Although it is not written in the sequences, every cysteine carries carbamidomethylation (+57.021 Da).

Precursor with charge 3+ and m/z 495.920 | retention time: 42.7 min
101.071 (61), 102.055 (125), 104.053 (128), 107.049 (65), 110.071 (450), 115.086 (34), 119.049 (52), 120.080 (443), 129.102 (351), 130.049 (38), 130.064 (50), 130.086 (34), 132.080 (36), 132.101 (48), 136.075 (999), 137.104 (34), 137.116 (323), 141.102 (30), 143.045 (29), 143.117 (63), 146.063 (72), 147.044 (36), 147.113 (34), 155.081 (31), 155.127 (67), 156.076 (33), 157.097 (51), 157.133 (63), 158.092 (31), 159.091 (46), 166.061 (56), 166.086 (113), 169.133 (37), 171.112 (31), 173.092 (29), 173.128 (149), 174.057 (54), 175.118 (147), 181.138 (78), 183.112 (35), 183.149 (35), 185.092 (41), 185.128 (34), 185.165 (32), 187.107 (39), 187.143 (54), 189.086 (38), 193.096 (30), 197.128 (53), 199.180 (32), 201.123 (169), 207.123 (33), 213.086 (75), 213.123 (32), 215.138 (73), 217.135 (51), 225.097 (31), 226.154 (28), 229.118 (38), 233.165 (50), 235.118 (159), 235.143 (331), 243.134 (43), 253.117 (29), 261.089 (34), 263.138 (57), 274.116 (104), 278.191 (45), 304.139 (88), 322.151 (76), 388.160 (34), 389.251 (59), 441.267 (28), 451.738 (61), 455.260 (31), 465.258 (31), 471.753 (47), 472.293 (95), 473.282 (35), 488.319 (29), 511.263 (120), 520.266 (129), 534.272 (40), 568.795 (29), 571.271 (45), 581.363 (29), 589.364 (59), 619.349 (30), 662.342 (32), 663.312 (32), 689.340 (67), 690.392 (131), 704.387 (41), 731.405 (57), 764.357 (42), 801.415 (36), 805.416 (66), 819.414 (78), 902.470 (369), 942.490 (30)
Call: YVSPHPDAFPSLR
Probability correct: 99%
Modified residues: none; Chemical formula: C69H100N18O19; Calculated mass: 1484.7412 Da; Intensity explained: 51%; Stretches of unproven order: Y1-V2, F9-L12
Interpreted peaks: y(1) 175.12, y(5) 619.35, y(6) 690.39, y(7) 805.42, y(8) 902.47, y(8)²⁺ 451.74, y(9)²⁺ 520.27, y(10)²⁺ 568.80, b(2) 263.14, y(1)-NH3 158.09, y(4)-NH3 455.26, y(9)-H2O²⁺ 511.26, a(2) 235.14, internal SP-CO 157.10, internal SL-CO 173.13, internal SL-H2O 183.11, internal SP 185.09, internal VS 187.11, internal SL 201.12, internal PH-CO 207.12, internal PD 213.09, internal PH 235.12, internal SPH-H2O 304.14, internal SPH 322.15, imm H 110.07, imm F 120.08, imm Y 136.08

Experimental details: The sample analysed here came from Homo sapiens. Recorded for this sample: material: cell lysate; method: SILAC, Q Exactive; silac pair: MCF-10A vs MCF-7. Acquired with HCD fragmentation.